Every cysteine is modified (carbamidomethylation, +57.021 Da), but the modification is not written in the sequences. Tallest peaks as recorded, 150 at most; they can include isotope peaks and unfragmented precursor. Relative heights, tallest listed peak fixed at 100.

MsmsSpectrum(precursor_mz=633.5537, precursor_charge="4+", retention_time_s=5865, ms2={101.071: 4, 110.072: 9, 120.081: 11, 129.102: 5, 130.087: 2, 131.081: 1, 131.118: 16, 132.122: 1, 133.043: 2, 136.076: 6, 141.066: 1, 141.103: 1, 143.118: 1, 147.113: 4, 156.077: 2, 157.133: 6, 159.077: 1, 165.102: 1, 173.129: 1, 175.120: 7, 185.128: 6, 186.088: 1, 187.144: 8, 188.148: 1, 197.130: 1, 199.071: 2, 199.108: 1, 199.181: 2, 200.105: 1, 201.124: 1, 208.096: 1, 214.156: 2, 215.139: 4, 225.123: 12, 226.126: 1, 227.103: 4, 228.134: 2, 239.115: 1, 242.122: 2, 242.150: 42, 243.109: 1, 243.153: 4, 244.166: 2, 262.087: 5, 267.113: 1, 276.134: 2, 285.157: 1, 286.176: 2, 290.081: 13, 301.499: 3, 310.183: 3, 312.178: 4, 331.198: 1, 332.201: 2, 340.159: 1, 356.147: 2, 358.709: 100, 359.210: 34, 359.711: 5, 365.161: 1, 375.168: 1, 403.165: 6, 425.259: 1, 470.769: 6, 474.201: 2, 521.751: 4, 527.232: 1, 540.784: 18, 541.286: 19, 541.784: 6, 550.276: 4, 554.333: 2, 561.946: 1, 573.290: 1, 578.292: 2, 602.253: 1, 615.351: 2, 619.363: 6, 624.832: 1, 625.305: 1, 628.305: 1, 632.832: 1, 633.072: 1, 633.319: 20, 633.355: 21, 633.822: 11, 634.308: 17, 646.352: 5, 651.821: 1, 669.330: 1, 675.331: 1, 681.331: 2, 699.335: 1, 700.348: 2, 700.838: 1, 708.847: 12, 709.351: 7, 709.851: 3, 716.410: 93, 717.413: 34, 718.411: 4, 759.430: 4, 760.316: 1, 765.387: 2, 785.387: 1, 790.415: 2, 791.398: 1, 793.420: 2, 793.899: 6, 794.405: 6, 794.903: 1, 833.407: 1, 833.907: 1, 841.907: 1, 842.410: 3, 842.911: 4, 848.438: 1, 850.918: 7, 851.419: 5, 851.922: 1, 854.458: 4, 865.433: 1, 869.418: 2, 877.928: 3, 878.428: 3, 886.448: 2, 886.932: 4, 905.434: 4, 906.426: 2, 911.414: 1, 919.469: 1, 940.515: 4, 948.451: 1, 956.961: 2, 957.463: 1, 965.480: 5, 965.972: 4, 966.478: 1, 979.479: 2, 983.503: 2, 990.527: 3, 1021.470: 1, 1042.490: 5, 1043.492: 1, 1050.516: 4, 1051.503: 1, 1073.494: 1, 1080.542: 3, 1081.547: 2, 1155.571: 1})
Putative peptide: CEIAQGTANGINFLHDNNHIHR
Match confidence: 0.99
Elemental formula: C106H163N37O34S
Matched intensity: 20%
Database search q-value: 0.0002
Observed mass: 2530.186 Da
Residues whose order the peaks leave open: C1-E2, G6-T7, N17-H19
Fragment matches:
175.120,y1
312.178,y2
425.259,y3
790.415,y6
905.434,y7
1042.490,y8
521.751,y8 2+
1155.571,y9
578.292,y9 2+
651.821,y10 2+
708.847,y11 2+
765.387,y12 2+
793.899,y13 2+
850.918,y14 2+
886.448,y15 2+
965.480,y17 2+
290.081,b2
403.165,b3
474.201,b4
602.253,b5
785.387,y13-NH3 2+
841.907,y14-H2O 2+
842.410,y14-NH3 2+
877.928,y15-NH3 2+
956.961,y17-NH3 2+
133.043,a1
262.087,a2
375.168,a3
243.109,internal-ANG
285.157,internal-NGI
101.071,Q immonium
110.072,H immonium
120.081,F immonium
709.351,y11 2+ M+1
709.851,y11 2+ M+2
794.405,y13 2+ M+1
794.903,y13 2+ M+2
842.911,y14-NH3 2+ M+1
851.419,y14 2+ M+1
851.922,y14 2+ M+2
878.428,y15-NH3 2+ M+1
957.463,y17-NH3 2+ M+1
1043.492,y8 M+1

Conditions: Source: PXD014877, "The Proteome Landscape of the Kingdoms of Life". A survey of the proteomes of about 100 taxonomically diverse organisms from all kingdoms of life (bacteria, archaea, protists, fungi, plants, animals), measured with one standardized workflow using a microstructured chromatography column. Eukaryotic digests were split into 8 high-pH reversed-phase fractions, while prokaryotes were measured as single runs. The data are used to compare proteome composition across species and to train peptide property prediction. Conditions of this sample: organism: Gallus gallus; fraction: high-pH fraction 7. Digestion enzyme: trypsin. For these measurements the instrument was Q Exactive and fragmentation was done by HCD.